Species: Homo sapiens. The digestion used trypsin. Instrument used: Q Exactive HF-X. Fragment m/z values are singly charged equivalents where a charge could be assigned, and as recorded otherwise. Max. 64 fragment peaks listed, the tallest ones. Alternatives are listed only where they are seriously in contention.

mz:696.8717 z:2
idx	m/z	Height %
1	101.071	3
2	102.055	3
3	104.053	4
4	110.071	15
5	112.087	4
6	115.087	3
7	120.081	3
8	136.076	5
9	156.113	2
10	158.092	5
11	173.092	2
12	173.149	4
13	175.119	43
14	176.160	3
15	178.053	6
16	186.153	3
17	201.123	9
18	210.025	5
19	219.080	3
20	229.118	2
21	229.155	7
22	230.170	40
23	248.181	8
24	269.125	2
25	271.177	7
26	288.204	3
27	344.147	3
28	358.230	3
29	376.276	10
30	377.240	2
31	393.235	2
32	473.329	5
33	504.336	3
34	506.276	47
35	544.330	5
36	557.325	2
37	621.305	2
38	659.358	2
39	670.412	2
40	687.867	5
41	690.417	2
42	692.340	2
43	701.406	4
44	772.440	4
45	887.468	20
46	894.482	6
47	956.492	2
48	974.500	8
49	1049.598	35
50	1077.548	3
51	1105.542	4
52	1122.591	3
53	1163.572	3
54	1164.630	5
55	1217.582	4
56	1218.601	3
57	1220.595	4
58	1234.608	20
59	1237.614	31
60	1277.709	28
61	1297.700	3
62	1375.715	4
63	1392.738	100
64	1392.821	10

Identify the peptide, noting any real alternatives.
DLDK[TMT6plex]ADSMIR
Match probability: 0.99

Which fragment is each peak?
1392.74: prec, 506.28: y(4), 175.12: y(1), 230.17: cleaved tag, 1049.60: y(7), 1277.71: y(9), 887.47: b(6), 201.12: a(2), 974.50: b(7), 271.18: y(2)-NH3, 544.33: internal DK[TMT6plex]A, 158.09: y(1)-NH3, 1164.63: y(8), 687.87: prec-H2O 2+, 772.44: b(5), 1105.54: b(8), 112.09: immonium R-NH3, 701.41: b(4), 104.05: immonium M, 344.15: b(3), 219.08: internal SM, 288.20: y(2), 1077.55: a(8), 659.36: internal DK[TMT6plex]AD, 956.49: b(7)-H2O, 229.12: b(2), 692.34: y(6), 621.31: y(5)

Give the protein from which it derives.
Plectin (PLEC, Q15149), residues 578 to 587.

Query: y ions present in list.
y1, y2, y4, y5, y6, y7, y8 and y9.

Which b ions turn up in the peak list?
b2, b3, b4, b5, b6, b7 and b8.

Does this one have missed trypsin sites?
1 missed, following K4.